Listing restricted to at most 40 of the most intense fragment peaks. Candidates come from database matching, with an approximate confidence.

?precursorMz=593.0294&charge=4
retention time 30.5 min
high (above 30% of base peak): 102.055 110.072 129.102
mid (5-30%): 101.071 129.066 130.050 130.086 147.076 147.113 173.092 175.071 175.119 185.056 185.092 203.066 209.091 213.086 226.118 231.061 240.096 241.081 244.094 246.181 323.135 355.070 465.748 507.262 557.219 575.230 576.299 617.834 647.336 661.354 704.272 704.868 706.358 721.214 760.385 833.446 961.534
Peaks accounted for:
* 147.113 = y1
* 246.181 = y2
* 961.534 = y8
* 617.834 = y11 2+
* 661.354 = y12 2+
* 704.868 = y13 2+
* 231.061 = b2
* 575.230 = b5
* 704.272 = b6
* 129.102 = y1-H2O
* 130.086 = y1-NH3
* 760.385 = y14-NH3 2+
* 557.219 = b5-H2O
* 203.066 = a2
* 101.071 = imm Q
* 102.055 = imm E
Top hit: N[Deamidated]DKSEEEQSSSSVKKDETNVK
Match confidence: near certain, 99%
Other contenders: n/a
Precursor error: +0.3 ppm; Matched intensity: 59%; From protein: Heterogeneous nuclear ribonucleoproteins C1/C2 (HNRNPC, P07910); Species: Homo sapiens; Stretches of unproven order: N1-D2, K3-E5, E7-Q8, S11-V13, K14-N19

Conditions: Derived from Homo sapiens. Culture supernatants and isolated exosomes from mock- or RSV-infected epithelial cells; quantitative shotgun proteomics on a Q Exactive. Digestion protease: trypsin. Tandem mass spectra were obtained by HCD.